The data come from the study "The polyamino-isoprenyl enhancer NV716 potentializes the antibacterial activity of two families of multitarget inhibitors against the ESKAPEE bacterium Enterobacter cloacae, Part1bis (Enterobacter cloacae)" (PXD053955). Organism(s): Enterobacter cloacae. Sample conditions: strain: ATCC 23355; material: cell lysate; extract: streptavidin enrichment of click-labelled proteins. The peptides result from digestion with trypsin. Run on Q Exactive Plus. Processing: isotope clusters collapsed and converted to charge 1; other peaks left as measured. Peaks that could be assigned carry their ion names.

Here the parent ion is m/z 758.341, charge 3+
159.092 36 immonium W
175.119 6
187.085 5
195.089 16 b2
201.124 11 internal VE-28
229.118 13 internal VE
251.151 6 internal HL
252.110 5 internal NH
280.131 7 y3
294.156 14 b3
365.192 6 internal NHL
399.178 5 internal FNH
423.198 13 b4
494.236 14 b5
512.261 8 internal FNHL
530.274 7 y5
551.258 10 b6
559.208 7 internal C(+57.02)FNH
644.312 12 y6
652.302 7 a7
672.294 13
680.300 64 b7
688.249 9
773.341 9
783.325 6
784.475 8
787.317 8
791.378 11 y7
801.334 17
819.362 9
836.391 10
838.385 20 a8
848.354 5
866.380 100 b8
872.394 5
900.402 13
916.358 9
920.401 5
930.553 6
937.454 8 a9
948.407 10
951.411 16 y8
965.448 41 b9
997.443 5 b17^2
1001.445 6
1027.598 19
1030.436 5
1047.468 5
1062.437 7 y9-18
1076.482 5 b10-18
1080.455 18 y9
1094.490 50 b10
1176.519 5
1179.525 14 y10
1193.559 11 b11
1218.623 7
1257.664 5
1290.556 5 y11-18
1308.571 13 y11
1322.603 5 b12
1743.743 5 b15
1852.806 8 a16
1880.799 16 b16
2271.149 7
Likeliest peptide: GHVEAGEWVEVEC(+57.02)FNHLFGG
Chance of being right: 0.99
Other possibilities: -
Monoisotopic mass: 2272.0008 Da
Bonds covered: 16 of 19
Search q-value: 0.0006
Source protein: Molybdopterin molybdenumtransferase (moeA, A0A7H8UME3)
Position in protein: 391-410
Measured neutral mass: 2272.001 Da
Order not shown by the fragments: G1-H2, F18-G20